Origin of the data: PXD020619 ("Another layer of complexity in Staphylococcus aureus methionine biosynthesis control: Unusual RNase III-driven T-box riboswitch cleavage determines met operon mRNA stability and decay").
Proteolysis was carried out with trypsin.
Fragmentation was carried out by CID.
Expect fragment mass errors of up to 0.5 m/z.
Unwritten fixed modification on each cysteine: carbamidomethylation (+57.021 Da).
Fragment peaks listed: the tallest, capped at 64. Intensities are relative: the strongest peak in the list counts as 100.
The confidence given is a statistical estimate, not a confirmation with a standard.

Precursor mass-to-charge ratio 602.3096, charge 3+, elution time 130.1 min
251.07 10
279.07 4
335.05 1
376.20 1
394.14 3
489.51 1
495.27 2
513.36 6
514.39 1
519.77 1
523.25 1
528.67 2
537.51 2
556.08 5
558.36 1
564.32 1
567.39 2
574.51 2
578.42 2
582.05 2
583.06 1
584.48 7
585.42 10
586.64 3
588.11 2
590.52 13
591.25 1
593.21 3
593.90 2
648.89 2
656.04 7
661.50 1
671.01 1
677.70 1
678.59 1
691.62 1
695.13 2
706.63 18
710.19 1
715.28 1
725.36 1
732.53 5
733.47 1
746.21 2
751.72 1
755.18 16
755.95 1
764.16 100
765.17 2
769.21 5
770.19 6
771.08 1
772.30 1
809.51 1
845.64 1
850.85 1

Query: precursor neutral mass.
1803.907 Da, where the mass equals 3 times (m/z − 1.00728).

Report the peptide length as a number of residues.
15 residues.

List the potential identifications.
DYDTTVHQLFPDLIK
Assignment confidence: 99%
Other possibilities: n/a

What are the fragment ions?
a2 = 251.07; b2 = 279.07; b3 = 394.14; y9 2+ = 556.08; y5 = 585.42; y11 2+ = 656.04; y12 2+ = 706.63; y6 = 732.53; y6 13C = 733.47; y13-H2O 2+ = 755.18; y13 2+ = 764.16